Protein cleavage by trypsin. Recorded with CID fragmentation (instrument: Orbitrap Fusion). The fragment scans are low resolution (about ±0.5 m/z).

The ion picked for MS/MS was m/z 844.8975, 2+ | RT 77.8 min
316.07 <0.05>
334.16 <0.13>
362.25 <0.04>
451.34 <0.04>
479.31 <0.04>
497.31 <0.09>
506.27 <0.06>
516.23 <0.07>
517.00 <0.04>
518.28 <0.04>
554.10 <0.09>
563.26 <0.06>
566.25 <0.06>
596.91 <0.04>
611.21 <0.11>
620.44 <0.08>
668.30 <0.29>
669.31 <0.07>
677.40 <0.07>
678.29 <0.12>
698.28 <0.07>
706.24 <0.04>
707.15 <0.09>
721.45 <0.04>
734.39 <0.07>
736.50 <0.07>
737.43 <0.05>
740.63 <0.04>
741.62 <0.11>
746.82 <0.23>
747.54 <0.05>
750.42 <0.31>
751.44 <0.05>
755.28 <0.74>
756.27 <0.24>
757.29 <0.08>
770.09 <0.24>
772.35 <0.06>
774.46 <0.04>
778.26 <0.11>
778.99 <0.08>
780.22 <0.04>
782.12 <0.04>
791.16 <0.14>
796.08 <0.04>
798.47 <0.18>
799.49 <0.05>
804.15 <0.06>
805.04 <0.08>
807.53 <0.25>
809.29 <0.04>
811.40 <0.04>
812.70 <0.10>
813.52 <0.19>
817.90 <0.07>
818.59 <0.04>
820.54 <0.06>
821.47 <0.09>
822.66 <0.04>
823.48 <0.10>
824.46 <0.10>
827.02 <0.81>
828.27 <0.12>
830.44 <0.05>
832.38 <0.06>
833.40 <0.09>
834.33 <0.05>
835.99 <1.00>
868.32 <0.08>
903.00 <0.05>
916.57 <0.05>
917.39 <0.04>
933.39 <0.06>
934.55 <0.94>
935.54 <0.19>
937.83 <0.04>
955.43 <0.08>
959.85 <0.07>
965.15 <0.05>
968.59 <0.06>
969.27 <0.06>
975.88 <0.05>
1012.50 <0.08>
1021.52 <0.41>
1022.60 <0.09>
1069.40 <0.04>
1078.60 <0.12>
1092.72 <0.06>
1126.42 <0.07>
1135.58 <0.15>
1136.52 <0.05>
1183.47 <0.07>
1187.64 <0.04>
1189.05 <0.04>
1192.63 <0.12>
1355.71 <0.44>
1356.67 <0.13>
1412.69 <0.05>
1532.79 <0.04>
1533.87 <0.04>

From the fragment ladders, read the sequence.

The precursor ion (m/z 844.8975, charge 2+) has a neutral mass of 1687.780 Da.

y ions, from the C-terminus, starting at water plus a proton (19.018):
y(n) 334.16: +315.14 = a gap that fits E + W (order open)
y(n) 497.31: +163.15 = Y
y(n) 554.10: +56.79 = G
y(n) 611.21: +57.11 = G
y(n) 668.30: +57.09 = G
y(n) 755.28: +86.98 = S
y(n) 868.32: +113.04 = L/I
y(n) 955.43: +87.11 = S
y(n) 1012.50: +57.07 = G
y(n) 1069.40: +56.90 = G
y(n) 1126.42: +57.02 = G
y(n) 1183.47: +57.05 = G
Beyond the last y ion, up to the whole peptide (MH+): 505.32 = a gap that fits N + S, after taking off the terminal +304.21 (order open)

From the N-terminus, the b series, with one proton (1.007) as its origin:
b1 362.25: +361.24 = G with the terminal +304.21
b3 506.27: +144.02 = a gap that fits G + S (order open)
b4 563.26: +56.99 = G
b5 620.44: +57.18 = G
b6 677.40: +56.96 = G
b7 734.39: +56.99 = G
b8 821.47: +87.08 = S
b9 934.55: +113.08 = L/I
b10 1021.52: +86.97 = S
b11 1078.60: +57.08 = G
b12 1135.58: +56.98 = G
b13 1192.63: +57.05 = G
b14 1355.71: +163.08 = Y
b15 1412.69: +56.98 = G
How far from the last b ion to MH+ minus water? 258.09 = perhaps E + E

Putting the steps together: (tmtpro)-G[gap 144.02]GGGGSLSGGGYG[gap 258.09]. This is not a full sequence. Each L may be isoleucine.

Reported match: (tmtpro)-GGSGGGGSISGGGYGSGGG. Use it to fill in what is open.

GS weighs 144.053, for the gap of 144.02.
SGGG weighs 258.096, for the gap of 258.09.
The peptide's calculated mass is 1687.772 Da.

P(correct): 0.99
Explained peaks: [(334.16, "y5"), (497.31, "y6"), (554.10, "y7"), (611.21, "y8"), (668.30, "y9"), (755.28, "y10"), (868.32, "y11"), (955.43, "y12"), (1012.50, "y13"), (1069.40, "y14"), (1126.42, "y15"), (1183.47, "y16"), (362.25, "b1"), (506.27, "b3"), (563.26, "b4"), (620.44, "b5"), (677.40, "b6"), (734.39, "b7"), (821.47, "b8"), (934.55, "b9"), (1021.52, "b10"), (1078.60, "b11"), (1135.58, "b12"), (1192.63, "b13"), (1355.71, "b14"), (1412.69, "b15"), (316.07, "y5-H2O"), (479.31, "y6-H2O"), (916.57, "b9-H2O"), (835.99, "precursor-H2O^2"), (669.31, "y9 iso1"), (756.27, "y10 iso1"), (822.66, "b8 iso1"), (935.54, "b9 iso1"), (1022.60, "b10 iso1"), (1136.52, "b12 iso1"), (1356.67, "b14 iso1")]